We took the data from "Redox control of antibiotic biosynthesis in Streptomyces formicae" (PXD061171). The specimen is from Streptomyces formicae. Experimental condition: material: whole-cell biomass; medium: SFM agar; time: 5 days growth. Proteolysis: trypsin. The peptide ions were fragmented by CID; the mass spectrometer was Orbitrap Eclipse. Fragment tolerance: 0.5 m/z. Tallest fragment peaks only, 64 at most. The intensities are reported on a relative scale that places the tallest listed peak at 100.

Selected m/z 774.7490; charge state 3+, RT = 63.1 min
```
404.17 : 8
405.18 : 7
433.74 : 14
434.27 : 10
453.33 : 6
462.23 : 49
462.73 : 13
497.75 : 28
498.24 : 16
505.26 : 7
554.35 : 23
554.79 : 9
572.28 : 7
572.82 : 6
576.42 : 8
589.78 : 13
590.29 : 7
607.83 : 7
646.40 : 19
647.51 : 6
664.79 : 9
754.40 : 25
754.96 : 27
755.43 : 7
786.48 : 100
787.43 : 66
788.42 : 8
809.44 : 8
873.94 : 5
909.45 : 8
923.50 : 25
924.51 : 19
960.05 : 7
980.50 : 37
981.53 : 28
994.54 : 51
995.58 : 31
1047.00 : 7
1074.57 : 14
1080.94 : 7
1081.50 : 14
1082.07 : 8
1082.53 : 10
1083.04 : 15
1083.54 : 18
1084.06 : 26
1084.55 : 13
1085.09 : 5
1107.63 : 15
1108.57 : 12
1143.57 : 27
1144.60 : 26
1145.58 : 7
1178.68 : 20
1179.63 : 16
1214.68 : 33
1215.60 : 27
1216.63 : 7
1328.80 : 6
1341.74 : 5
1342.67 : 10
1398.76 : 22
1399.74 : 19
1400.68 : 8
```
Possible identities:
  (tmtpro)-VAPYGMAGGATGALGANRVER	strong, 90%
  (tmtpro)-VNQYGGAIAYGHPLASSGVR isolated at M+1	very weak, 5%
The evidence is split between these peptides.
Molecular formula: C93[13C]7H165N29[15N]2O30S; Calculated monoisotopic mass: 2321.2235 Da; Precursor error: +0.7 ppm; From protein: 5-oxoprolinase (KY5_1131c, A0A291Q354); Residues: 1156-1176; Protein's organism: Streptomyces formicae; Observed mass: 2321.225 Da; Order taken from the database: A2-M6, T11-E20
Interpreted peaks, taking the likeliest candidate: [(994.54, "b7"), (462.23, "b6++"), (1214.68, "y12"), (995.58, "b7 13C"), (497.75, "b7++"), (1215.60, "y12 13C"), (1143.57, "y11"), (923.50, "b6"), (554.35, "b3-H2O"), (1074.57, "b20++"), (554.79, "b9++"), (664.79, "y14++"), (404.17, "b1"), (590.29, "b10++"), (960.05, "y20++"), (607.83, "y12++"), (1328.80, "y14")]